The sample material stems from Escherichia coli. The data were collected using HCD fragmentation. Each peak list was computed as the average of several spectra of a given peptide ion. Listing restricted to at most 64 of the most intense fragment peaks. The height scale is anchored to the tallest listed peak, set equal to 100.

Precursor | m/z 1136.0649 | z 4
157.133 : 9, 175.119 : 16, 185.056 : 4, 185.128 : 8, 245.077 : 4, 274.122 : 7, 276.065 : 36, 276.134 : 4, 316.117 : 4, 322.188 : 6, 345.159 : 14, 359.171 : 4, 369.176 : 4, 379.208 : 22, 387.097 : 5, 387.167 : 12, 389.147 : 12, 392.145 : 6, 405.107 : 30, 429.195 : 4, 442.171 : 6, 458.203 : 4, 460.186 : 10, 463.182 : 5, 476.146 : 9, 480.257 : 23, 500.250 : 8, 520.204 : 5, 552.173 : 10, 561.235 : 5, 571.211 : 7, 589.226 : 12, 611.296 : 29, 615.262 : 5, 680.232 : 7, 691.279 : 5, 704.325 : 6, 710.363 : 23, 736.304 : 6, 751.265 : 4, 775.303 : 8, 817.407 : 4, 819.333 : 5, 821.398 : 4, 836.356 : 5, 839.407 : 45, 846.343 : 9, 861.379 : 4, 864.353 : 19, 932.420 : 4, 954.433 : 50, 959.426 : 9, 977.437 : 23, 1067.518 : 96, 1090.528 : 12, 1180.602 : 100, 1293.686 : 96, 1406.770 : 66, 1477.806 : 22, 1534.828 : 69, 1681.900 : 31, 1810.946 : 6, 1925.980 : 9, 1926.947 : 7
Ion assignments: 157.13: int(AL-CO) | 175.12: y_1+ | 185.13: int(AL) | 245.08: int(DE) | 274.12: int(LC[Carbamidomethyl]) | 276.07: int(C[Carbamidomethyl]D) | 276.13: int(FGA) | 322.19: y_2+ | 345.16: int(ALC[Carbamidomethyl]) | 387.10: int(C[Carbamidomethyl]DE-H2O) | 389.15: int(LC[Carbamidomethyl]D) | 392.15: int(DEF) | 405.11: int(C[Carbamidomethyl]DE) | 460.19: int(ALC[Carbamidomethyl]D) | 480.26: y_4+ | 552.17: int(C[Carbamidomethyl]DEF) | 611.30: y_5+ | 710.36: y_6+ | 821.40: y_7-H2O+ | 839.41: y_7+ | 954.43: y_8+ | 1067.52: y_9+ | 1180.60: y_10+ | 1293.69: y_11+ | 1406.77: y_12+ | 1477.81: y_13+ | 1534.83: y_14+ | 1681.90: y_15+ | 1810.95: y_16+ | 1925.98: y_17+
Candidate peptides: {"E[Glu->pyro-Glu]PVAGN[Deamidated]MNC[Carbamidomethyl]VPPLPEFLPGLRALC[Carbamidomethyl]DEFGALLIIDEVMTGFR": 0.45, "E[Glu->pyro-Glu]PVAGNMN[Deamidated]C[Carbamidomethyl]VPPLPEFLPGLRALC[Carbamidomethyl]DEFGALLIIDEVMTGFR": 0.45}
The doubt is over which residue is modified.
Protein match: Glutamate-1-semialdehyde 2,1-aminomutase (hemL, P23893)
Protein positions: 204-244
Organism: Escherichia coli